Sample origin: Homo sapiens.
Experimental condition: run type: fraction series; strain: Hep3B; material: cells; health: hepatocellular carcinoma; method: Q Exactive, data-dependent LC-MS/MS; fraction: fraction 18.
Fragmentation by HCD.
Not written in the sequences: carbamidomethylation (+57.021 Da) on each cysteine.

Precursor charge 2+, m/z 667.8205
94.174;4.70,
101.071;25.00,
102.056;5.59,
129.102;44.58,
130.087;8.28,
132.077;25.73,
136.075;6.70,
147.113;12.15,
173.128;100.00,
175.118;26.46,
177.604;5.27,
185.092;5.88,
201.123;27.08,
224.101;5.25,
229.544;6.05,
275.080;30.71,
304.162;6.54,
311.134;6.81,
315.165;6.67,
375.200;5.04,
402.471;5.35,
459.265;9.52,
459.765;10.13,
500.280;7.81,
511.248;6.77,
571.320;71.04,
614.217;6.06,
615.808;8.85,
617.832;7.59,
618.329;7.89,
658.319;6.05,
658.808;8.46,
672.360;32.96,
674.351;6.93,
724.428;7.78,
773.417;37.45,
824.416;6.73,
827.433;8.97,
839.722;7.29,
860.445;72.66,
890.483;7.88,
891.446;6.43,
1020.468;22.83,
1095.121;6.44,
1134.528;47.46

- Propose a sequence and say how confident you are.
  {"TVNCSTTPVAER": "confident, 99%"}

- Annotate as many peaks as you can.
  m/z 173.13: a2
m/z 860.45: y8
m/z 571.32: y5
m/z 1134.53: y10
m/z 773.42: y7
m/z 672.36: y6
m/z 275.08: int(NC)
m/z 201.12: b2
m/z 175.12: y1
m/z 1020.47: y9
m/z 658.81: precursor-H2O++
m/z 315.17: b3
m/z 304.16: y2
m/z 102.06: imm(E)
m/z 375.20: y3

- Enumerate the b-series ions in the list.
  b2 and b3.